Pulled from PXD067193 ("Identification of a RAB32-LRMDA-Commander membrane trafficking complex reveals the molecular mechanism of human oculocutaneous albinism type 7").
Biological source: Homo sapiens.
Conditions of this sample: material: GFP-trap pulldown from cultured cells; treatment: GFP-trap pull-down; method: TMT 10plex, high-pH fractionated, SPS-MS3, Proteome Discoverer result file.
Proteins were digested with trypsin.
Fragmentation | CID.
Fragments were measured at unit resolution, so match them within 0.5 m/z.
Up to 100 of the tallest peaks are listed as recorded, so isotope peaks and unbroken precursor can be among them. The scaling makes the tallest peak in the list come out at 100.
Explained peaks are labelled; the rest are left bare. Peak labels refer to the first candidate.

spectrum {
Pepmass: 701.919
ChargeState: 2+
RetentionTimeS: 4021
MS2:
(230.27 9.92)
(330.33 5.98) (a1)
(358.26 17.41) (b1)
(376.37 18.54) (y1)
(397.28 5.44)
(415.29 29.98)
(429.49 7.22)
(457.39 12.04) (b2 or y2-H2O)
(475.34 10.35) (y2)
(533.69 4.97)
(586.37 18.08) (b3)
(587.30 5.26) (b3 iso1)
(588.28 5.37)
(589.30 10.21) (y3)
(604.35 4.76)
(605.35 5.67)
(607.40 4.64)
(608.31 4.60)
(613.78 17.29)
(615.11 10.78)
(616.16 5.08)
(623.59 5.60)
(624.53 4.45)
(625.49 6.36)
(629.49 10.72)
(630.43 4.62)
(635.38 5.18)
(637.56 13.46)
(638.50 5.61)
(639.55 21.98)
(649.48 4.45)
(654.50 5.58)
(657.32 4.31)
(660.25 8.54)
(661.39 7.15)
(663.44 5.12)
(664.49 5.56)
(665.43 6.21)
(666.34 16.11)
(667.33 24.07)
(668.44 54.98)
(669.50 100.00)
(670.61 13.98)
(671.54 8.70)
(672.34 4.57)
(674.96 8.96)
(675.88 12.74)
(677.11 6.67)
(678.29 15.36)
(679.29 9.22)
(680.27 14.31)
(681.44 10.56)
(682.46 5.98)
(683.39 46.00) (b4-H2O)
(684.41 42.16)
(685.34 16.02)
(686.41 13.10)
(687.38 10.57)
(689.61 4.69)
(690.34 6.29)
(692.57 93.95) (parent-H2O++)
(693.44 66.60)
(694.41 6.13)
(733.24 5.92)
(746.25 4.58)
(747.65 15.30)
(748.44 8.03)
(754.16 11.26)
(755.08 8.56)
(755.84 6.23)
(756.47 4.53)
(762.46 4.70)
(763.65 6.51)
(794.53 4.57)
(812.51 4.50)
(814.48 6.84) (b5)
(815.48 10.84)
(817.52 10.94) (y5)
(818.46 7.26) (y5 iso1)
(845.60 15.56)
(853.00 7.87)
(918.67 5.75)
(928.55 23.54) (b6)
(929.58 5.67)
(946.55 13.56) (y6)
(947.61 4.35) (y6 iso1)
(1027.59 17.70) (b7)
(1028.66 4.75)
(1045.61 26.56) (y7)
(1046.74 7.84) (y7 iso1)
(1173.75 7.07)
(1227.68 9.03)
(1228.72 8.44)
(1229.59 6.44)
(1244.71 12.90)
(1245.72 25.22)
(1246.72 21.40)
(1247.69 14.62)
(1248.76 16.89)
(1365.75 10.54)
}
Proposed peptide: (+229.16)-QVEDLNVK(+229.16)
Probability: 95%
Mods: a TMT 6/10/11-plex tag on the N-terminus and a TMT 6/10/11-plex tag on K8 | Molecular formula: C56[13C]8H109N13[15N]2O19 | Matched intensity: 27% | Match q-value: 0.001 | From protein: Hyaluronan mediated motility receptor (HMMR, O75330) | Protein's organism: Homo sapiens | Observed mass: 1401.823 Da | Residues whose order the peaks leave open: D4-L5